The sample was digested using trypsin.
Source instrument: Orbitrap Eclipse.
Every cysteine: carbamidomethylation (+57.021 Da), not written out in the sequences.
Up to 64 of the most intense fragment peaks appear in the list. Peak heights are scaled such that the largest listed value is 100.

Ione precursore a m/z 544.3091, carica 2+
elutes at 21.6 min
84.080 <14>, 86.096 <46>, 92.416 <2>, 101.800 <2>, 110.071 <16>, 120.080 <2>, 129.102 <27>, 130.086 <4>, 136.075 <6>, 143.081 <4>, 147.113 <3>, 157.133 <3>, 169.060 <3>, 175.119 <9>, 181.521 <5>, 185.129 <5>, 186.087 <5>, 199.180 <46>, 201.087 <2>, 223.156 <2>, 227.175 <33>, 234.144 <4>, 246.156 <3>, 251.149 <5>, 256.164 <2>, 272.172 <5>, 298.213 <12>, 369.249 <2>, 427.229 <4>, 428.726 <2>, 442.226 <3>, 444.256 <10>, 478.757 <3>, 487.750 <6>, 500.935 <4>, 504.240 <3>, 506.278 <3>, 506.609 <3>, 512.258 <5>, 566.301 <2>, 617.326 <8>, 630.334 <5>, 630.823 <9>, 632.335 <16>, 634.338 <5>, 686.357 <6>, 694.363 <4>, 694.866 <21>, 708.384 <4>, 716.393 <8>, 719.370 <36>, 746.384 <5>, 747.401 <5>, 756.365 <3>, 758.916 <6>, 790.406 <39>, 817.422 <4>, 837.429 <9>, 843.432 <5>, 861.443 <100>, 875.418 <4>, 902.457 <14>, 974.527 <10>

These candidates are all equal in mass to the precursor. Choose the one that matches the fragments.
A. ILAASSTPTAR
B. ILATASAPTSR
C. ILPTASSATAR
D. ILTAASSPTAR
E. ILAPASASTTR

Result: A, ILAASSTPTAR. b and y ion matches: 11 for A, 6 for B, 5 for C, 6 for D and 6 for E.

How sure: 0.99
Peaks accounted for:
  86.096 imm(L/I)
  143.081 int AA
  157.133 int LA-CO
  175.119 y1
  185.129 int LA
  199.180 a2
  227.175 b2
  246.156 y2
  256.164 int LAA
  298.213 b3
  369.249 b4
  427.229 y4-NH3
  444.256 y4
  478.757 y10-H2O(2+)
  632.335 y6
  719.370 y7
  790.406 y8
  843.432 y9-H2O
  861.443 y9
  974.527 y10